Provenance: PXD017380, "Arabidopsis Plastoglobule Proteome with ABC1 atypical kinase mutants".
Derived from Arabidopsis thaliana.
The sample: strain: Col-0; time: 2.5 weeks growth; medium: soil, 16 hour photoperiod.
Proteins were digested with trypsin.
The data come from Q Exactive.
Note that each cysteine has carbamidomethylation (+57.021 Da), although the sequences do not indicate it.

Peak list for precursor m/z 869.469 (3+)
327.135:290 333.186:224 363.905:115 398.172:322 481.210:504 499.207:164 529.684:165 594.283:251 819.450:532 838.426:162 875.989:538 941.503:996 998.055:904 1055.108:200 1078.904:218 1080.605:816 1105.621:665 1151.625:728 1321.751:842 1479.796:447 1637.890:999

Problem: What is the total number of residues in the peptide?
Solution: The peptide is 24 residues long.

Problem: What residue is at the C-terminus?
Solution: Lysine, K.

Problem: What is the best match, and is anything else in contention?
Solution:
#1 DPNATIIMLGTGTGIAPFRSFLWK, 99%

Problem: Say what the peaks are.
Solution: y2 333.186; y8 1080.605; y9 1151.625; y11 1321.751; y13 1479.796; y15 1637.890; y15²⁺ 819.450; y16²⁺ 875.989; y17²⁺ 941.503; y18²⁺ 998.055; b3 327.135; b4 398.172; b5 499.207; b5-H2O 481.210; b6-H2O 594.283; b8-H2O 838.426

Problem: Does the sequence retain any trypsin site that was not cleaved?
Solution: Missed cleavages: 1; C-terminal to R19.

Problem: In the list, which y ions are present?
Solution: y2, y8, y9, y11, y13, y15, y16, y17 and y18.

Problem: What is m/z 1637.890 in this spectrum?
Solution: mz=1637.890; ion=y15; description=the last 15 residues (GTGTGIAPFRSFLWK), charge 1+

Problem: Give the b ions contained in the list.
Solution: b3, b4 and b5.